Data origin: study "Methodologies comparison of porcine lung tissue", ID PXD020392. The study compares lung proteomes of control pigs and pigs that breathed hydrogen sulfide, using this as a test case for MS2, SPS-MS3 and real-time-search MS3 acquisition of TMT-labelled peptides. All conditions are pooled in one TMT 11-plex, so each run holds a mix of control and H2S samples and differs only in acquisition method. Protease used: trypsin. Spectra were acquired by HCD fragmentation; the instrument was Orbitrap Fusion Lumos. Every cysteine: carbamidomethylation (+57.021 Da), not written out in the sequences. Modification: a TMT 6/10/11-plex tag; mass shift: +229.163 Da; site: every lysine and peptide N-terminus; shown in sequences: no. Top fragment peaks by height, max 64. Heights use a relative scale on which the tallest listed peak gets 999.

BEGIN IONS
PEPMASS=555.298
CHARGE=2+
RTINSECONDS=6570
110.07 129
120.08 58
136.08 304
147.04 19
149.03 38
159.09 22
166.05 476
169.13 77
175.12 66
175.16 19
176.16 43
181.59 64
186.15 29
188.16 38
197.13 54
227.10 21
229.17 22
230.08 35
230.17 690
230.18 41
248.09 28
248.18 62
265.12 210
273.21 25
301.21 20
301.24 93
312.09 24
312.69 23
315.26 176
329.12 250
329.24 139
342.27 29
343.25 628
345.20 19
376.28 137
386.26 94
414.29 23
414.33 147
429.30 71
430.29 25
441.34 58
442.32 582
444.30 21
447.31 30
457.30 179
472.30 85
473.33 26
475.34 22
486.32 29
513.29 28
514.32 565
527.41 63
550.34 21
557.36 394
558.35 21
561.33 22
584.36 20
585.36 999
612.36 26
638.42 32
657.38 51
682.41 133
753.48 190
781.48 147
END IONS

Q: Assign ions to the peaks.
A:
166.05 y(1)
329.12 y(2)
329.24 b(1)
386.26 b(2)
457.30 b(3)
514.32 b(4)
585.36 b(5)
682.41 b(6)
781.48 b(7)
265.12 y(2)-CH4SO
301.24 a(1)
429.30 a(3)
486.32 a(4)
557.36 a(5)
753.48 a(7)
169.13 int PV-CO
197.13 int PV
136.08 immonium Y
230.17 tag ion

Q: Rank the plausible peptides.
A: VGAGAPVYM(ox)
Estimated confidence: almost certain